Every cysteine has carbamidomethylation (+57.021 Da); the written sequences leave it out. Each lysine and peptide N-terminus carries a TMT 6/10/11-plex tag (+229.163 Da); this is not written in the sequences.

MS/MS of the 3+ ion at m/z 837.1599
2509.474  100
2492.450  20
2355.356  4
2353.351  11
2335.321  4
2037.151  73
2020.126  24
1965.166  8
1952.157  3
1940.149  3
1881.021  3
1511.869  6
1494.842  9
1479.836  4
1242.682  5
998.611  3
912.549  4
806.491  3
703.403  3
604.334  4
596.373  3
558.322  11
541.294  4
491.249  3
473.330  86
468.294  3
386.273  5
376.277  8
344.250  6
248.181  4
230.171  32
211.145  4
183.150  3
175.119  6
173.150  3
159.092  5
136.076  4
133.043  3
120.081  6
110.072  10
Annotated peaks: 159.092 W immonium, 183.150 int. PL-CO, 211.145 int. PL, 230.171 whole tag, 376.277 y1, 386.273 b1, 473.330 y2, 541.294 b3-NH3, 558.322 b3, 912.549 b7, 998.611 y7, 1242.682 b10, 1494.842 b12-NH3, 1511.869 b12, 1952.157 y16, 2020.126 b17-NH3, 2037.151 b17, 2509.474 p
Possible peptides:
* RGDVLAAWSGIRPLVTDPK (0.90)
Intensity explained: 77%
Bonds covered: 7 of 18
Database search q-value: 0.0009
Protein match: Glycerol-3-phosphate dehydrogenase, mitochondrial (GPD2, P43304)
Protein positions: 391-409
Organism: Homo sapiens
Order not shown by the fragments: G2-D3, V4-A7, W8-G10, I11-R12, P13-D17

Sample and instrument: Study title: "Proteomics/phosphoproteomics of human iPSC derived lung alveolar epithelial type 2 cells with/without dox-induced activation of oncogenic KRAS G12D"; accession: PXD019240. Organism of origin: Homo sapiens. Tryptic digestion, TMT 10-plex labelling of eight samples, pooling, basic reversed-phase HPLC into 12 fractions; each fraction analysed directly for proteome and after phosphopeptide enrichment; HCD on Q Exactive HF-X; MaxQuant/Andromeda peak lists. Digest: trypsin. Analysis was carried out on Q Exactive HF-X. Fragments with a clear isotope pattern were recalculated as singly charged ions.